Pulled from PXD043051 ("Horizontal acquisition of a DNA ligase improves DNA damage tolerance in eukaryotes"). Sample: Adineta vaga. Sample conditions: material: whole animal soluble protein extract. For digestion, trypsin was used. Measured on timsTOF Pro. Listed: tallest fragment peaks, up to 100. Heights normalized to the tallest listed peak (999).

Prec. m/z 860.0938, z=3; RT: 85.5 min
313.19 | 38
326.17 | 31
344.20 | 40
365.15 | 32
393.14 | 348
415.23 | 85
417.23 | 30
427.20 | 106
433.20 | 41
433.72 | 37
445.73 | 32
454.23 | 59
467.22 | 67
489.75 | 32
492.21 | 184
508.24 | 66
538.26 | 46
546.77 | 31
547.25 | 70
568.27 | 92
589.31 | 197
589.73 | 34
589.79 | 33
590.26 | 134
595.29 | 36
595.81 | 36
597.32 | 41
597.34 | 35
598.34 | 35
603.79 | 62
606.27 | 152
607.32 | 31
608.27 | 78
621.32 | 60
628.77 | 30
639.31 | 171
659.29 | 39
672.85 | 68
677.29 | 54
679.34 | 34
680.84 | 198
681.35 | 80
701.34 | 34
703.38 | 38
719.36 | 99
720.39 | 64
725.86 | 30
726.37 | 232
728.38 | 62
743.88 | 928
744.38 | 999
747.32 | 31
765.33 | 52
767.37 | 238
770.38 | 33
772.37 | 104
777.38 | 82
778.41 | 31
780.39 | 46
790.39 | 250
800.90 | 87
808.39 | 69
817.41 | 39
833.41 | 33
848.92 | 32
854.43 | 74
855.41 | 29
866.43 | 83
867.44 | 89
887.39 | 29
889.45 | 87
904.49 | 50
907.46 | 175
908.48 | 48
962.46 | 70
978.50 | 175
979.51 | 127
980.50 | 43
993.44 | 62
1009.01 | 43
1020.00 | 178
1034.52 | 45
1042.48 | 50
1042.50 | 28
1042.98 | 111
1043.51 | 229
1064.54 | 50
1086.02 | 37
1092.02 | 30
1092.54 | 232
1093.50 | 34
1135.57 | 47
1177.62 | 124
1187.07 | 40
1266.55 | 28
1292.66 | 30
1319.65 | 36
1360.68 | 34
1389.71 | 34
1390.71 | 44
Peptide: EPAFYSLVANPPDPTLVQATYQ[+0.9840]R
Match probability: 98%
Calculated monoisotopic mass: 2577.2751 Da; Mass error: -6.0 ppm; Explained intensity: 54%; Cleavages seen: 14 of 22; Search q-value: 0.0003; Neutral mass: 2577.260 Da; Residues the ladder does not order: E1-Y5, S6-L7, P14-T15, Y21-R23
Identified fragments: [(467.22, "y3"), (568.27, "y4"), (639.31, "y5"), (767.37, "y6"), (866.43, "y7"), (433.72, "y7^2"), (979.51, "y8"), (1177.62, "y10"), (589.31, "y10^2"), (1292.66, "y11"), (1389.71, "y12"), (743.88, "y13^2"), (800.90, "y14^2"), (608.27, "b5"), (808.39, "b7"), (907.46, "b8"), (978.50, "b9"), (1092.54, "b10"), (427.20, "b4-H2O"), (590.26, "b5-H2O"), (677.29, "b6-H2O"), (790.39, "b7-H2O"), (889.45, "b8-H2O"), (780.39, "a7"), (1064.54, "a10"), (854.43, "p-NH3^3"), (508.24, "internal-PPDPT"), (621.32, "internal-PPDPTL"), (744.38, "y13^2 M+1"), (867.44, "y7 M+1"), (1390.71, "y12 M+1")]